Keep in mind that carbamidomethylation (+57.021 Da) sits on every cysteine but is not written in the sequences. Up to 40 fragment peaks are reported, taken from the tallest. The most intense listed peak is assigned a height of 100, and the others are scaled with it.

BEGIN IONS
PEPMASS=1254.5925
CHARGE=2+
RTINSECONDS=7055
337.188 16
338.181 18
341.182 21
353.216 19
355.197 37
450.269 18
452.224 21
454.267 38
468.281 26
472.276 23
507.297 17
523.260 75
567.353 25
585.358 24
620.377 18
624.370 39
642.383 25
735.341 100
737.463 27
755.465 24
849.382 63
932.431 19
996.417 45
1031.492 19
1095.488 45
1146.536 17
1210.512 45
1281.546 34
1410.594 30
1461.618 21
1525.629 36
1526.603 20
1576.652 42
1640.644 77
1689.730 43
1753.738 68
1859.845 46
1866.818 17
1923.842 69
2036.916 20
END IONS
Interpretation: TAVSLLGLLDDEADVM[+15.9949]NPDANYR (prob. 90%)
Molecular formula: C106H170N28O40S | Theoretical neutral mass: 2507.1850 Da | Precursor mass error: -5.8 ppm | Share of listed intensity explained: 83% | Bond coverage: 16 of 22 | Protein match: Citrate synthase (BATR1942_12355, A0ABM5LZZ4) | Position in protein: 96-118 | Organism: Bacillus atrophaeus | Precursor neutral mass: 2507.170 Da | Residues the ladder does not order: T1-L5, P18-D19, Y22-R23
Explained peaks: 338.181: y2 | 341.182: b4-H2O | 452.224: y3 | 454.267: b5-H2O | 472.276: b5 | 523.260: y4 | 567.353: b6-H2O | 585.358: b6 | 624.370: b7-H2O | 642.383: b7 | 735.341: y6 | 755.465: b8 | 849.382: y7 | 996.417: y8 | 1031.492: y9-CH4SO | 1095.488: y9 | 1210.512: y10 | 1281.546: y11 | 1410.594: y12 | 1461.618: y13-CH4SO | 1525.629: y13 | 1576.652: y14-CH4SO | 1640.644: y14 | 1689.730: y15-CH4SO | 1753.738: y15 | 1859.845: y17-CH4SO | 1866.818: y16 | 1923.842: y17 | 2036.916: y18

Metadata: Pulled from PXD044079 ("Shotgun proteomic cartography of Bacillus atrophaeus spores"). Biological source: Bacillus atrophaeus ATCC 9372. Conditions of this sample: strain: ATCC 9372; material: spores; extract: SDS-PAGE single band, trypsin digest. Protease: trypsin. Instrument used: Q Exactive HF.